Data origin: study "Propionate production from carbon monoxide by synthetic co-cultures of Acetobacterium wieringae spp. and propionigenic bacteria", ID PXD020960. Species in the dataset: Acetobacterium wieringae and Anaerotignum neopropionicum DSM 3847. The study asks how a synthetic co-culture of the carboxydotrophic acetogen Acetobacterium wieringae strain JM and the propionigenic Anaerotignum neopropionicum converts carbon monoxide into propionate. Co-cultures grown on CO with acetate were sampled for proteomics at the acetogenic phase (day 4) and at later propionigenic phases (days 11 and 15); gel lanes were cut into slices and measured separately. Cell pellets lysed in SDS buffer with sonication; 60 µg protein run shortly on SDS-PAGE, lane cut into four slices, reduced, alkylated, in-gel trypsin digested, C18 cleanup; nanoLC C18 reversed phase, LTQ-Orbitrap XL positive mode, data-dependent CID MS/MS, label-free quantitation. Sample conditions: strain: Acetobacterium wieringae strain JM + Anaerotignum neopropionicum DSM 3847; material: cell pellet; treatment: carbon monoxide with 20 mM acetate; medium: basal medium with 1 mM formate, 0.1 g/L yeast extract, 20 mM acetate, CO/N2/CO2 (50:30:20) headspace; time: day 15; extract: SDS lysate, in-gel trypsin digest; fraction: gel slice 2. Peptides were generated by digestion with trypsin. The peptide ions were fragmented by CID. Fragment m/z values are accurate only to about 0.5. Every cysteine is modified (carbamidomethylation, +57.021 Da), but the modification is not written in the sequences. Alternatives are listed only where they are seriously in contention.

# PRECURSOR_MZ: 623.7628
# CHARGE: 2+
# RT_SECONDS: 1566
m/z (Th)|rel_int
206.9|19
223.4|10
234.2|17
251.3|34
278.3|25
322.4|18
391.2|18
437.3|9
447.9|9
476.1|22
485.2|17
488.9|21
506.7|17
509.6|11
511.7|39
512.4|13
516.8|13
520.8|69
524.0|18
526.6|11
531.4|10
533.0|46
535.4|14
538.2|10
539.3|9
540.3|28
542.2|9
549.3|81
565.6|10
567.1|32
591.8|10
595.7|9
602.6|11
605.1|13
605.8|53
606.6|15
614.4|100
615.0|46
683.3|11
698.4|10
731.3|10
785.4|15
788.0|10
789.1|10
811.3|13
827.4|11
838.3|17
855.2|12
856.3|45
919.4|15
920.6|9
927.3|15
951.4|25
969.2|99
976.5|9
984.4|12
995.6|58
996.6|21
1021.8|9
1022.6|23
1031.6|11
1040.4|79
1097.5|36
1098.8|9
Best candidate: EDMHNASALAGM (prob. 99%)
PTMs: none; Chemical formula: C49H79N15O19S2; Calculated monoisotopic mass: 1245.5118 Da; Error: -0.6 ppm; Share of listed intensity explained: 45%; Backbone bonds with an ion: 6 of 11; Protein match: Iron-containing alcohol dehydrogenase (FXB42_01820, A0A5D0WWM4); Organism: Acetobacterium wieringae; Measured neutral mass: 1245.511 Da; Termini: one end was not made by the enzyme
Peak identities: {"y2": 206.9, "y3": 278.3, "y4": 391.2, "a4 or b9(2+)": 485.2, "b10(2+)": 520.8, "y6": 549.3, "p-18(2+)": 614.4, "b6": 698.4, "b7": 785.4, "b8-18": 838.3, "b8": 856.3, "b9-18": 951.4, "b9": 969.2, "b10-18": 1022.6, "b10": 1040.4, "b11": 1097.5}